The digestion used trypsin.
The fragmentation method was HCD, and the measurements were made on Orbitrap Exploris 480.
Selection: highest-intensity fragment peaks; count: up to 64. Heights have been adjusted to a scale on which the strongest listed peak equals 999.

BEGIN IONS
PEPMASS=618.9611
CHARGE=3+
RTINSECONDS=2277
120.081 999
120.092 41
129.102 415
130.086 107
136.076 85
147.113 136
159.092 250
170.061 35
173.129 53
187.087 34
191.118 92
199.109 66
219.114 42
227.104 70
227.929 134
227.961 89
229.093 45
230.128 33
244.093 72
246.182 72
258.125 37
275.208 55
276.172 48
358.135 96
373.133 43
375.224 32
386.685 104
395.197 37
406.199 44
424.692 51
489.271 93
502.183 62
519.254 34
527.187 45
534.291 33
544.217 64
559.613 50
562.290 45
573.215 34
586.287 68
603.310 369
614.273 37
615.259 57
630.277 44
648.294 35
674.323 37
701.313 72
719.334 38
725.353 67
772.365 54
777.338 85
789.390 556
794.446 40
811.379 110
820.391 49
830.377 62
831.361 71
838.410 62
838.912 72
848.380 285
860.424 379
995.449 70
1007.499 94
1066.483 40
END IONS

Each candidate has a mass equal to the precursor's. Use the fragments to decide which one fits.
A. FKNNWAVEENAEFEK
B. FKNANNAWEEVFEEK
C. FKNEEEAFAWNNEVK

Candidate C: FKNEEEAFAWNNEVK.

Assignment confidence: 0.99
Fragment matches:
ion	m/z
immonium F	120.081
y1-18	129.102
y1-17	130.086
y1	147.113
immonium W	159.092
internal AF-28	191.118
internal AF	219.114
internal NN	229.093
internal AW-28	230.128
internal NE	244.093
y2	246.182
internal AW	258.125
b2	276.172
internal NNE	358.135
internal NEE	373.133
y3	375.224
y6-17^2	386.685
y6^2	395.197
b7^2	424.692
y4	489.271
b4	519.254
internal WNNE	544.217
y5-17	586.287
y5	603.310
b5-18	630.277
b5	648.294
y6-17	772.365
b6	777.338
y6	789.390
b7-18	830.377
b7-17	831.361
b7	848.380
y7	860.424
b8	995.449
y8	1007.499
b9	1066.483